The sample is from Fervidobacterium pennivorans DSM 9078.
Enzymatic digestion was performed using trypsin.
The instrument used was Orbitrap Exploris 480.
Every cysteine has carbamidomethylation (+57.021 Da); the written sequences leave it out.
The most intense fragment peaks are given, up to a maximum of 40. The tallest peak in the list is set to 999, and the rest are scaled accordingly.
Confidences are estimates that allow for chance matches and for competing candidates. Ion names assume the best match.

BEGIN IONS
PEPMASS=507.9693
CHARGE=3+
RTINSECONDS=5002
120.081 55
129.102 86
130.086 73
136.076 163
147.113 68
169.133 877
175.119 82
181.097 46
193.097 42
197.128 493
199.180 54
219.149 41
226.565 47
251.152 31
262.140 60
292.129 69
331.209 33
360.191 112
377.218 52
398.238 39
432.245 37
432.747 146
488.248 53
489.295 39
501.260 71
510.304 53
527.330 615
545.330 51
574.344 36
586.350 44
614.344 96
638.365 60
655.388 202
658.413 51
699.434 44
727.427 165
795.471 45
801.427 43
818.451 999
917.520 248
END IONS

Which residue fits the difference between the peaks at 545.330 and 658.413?
The spacing comes out at 113.083. That corresponds to leucine or isoleucine (L/I), residue mass 113.084.

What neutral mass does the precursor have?
1520.886 Da, obtained as 3 × (m/z − 1.00728).

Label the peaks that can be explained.
* 147.11 = y1
* 262.14 = y2
* 432.25 = y4
* 545.33 = y5
* 658.41 = y6
* 795.47 = y7
* 398.24 = y7^2
* 501.26 = b4
* 614.34 = b5
* 727.43 = b6
* 432.75 = b7^2
* 574.34 = b10^2
* 129.10 = y1-18
* 130.09 = y1-17
* 120.08 = b2-17^2
* 586.35 = a5
* 699.43 = a6

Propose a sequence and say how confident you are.
RVMNLLHLLGIDK, 99%

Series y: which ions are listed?
y1, y2, y4, y5, y6 and y7.

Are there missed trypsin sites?
1 in total, after R1.